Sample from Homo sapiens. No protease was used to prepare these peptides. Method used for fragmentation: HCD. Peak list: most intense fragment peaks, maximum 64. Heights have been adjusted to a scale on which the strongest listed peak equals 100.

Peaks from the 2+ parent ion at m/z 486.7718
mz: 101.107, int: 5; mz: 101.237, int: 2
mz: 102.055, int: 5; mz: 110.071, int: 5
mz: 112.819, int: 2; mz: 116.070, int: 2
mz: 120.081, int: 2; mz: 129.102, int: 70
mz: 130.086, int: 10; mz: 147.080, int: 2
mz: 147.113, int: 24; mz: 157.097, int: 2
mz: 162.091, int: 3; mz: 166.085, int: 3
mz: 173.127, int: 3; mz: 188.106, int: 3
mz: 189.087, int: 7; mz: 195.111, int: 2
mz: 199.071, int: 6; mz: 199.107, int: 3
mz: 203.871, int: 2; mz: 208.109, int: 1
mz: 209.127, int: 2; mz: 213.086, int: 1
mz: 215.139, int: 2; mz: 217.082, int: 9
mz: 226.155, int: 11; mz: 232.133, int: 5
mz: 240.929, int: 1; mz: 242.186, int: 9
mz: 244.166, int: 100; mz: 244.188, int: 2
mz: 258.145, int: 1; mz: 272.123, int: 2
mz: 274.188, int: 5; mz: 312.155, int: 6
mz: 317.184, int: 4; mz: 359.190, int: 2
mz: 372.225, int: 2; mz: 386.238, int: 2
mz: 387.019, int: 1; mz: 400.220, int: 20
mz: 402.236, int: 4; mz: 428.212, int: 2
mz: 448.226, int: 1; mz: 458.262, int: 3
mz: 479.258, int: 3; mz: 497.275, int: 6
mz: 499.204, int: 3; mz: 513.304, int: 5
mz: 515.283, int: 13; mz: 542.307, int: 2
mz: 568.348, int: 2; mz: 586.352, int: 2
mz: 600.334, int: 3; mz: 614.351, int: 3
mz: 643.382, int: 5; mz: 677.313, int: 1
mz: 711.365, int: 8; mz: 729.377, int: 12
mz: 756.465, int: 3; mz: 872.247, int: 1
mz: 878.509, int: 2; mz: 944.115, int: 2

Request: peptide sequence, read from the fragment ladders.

The precursor ion at m/z 486.7718 carries charge 2+, so its neutral mass is 971.529 Da.

y fragments, read from the C-terminus, starting with one water and one proton (19.018):
y1 147.113: +128.095 = K
y2 244.166: +97.053 = P
y3 359.190: +115.024 = D
y ion 643.382: +284.192 = perhaps K + R (order unknown)
y ion 756.465: +113.083 = L/I
Step from the final y ion to the whole peptide (MH+): 216.07 = perhaps D + T, or E + S (order unknown)

b series, reading in from the N-terminus, initial value a proton (1.007):
b2 217.082: +216.075 = perhaps C + L/I, or D + T, or E + S (order unknown)
b4 458.262: +241.180 = perhaps K + L/I (order unknown)
b5 515.283: +57.021 = G
b6 614.351: +99.068 = V
b7 729.377: +115.026 = D
Delta mass, final b ion to full peptide (MH+ minus water): 225.15 = perhaps K + P (order unknown)

The complement of y 643.382 lies 128.10 from b 458.262: K

What the steps support is (216.075 Da)LKGVDPK; they leave the rest open. Each L may be isoleucine.

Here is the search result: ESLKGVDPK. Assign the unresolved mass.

ES weighs 216.075, for the gap of 216.075.
Its calculated mass is 971.529 Da, and the precursor gives 971.529.

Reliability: 99%
Peaks accounted for: imm K 101.107, a(1) 102.055, y(1)-18 129.102, y(1)-17 130.086, y(1) 147.113, internal GV 157.097, a(2) 189.087, b(2)-18 199.071, internal DP 213.086, b(2) 217.082, y(2)-18 226.155, internal LK 242.186, y(2) 244.166, b(5)^2 258.145, internal GVD 272.123, b(3)-18 312.155, y(3) 359.190, internal SLKG 386.238, internal KGVD 400.220, b(4) 458.262, b(5)-18 497.275, b(5) 515.283, a(6) 586.352, b(6) 614.351, y(6) 643.382, b(7)-18 711.365, b(7) 729.377, y(7) 756.465